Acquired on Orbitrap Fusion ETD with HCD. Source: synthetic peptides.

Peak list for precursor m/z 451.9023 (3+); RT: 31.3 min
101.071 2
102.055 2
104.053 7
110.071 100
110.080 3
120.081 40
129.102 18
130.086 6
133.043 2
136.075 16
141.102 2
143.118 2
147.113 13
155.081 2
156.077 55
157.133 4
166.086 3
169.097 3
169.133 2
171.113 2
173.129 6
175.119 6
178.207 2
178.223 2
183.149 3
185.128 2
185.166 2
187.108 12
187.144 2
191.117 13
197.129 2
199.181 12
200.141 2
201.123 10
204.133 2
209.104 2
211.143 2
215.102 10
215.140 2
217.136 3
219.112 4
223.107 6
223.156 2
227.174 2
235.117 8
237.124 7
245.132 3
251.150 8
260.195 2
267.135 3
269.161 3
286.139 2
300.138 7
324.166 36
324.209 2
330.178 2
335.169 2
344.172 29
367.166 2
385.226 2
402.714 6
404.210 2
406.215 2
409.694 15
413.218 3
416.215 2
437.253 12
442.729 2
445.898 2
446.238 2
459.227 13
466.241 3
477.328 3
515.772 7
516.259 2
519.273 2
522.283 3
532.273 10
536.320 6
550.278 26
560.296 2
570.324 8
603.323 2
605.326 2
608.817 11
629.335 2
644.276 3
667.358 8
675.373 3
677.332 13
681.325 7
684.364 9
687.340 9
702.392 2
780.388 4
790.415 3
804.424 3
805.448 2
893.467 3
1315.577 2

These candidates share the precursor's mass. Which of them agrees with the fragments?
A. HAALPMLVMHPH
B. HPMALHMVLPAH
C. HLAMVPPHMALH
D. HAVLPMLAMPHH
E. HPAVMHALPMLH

Answer: B

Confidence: 0.99
Assignments:
* 156.077 = y1+
* 324.166 = y3+
* 437.253 = y4+
* 536.320 = y5+
* 667.358 = y6+
* 804.424 = y7+
* 402.714 = y7++
* 560.296 = y10++
* 608.817 = y11++
* 406.215 = y11+++
* 235.117 = b2+
* 550.278 = b5+
* 687.340 = b6+
* 344.172 = b6++
* 409.694 = b7++
* 459.227 = b8++
* 515.772 = b9++
* 209.104 = y2-H2O+
* 532.273 = b5-H2O+
* 335.169 = b6-H2O++
* 522.283 = a5+
* 445.898 = parent-H2O+++
* 446.238 = parent-NH3+++
* 141.102 = internal PA-CO
* 157.133 = internal AL-CO
* 169.097 = internal PA
* 183.149 = internal LP-CO
* 185.128 = internal AL
* 211.143 = internal LP
* 223.156 = internal LH-CO
* 251.150 = internal LH
* 300.138 = internal PMA
* 413.218 = internal PMAL
* 681.325 = internal PMALHM
* 104.053 = M immonium
* 110.071 = H immonium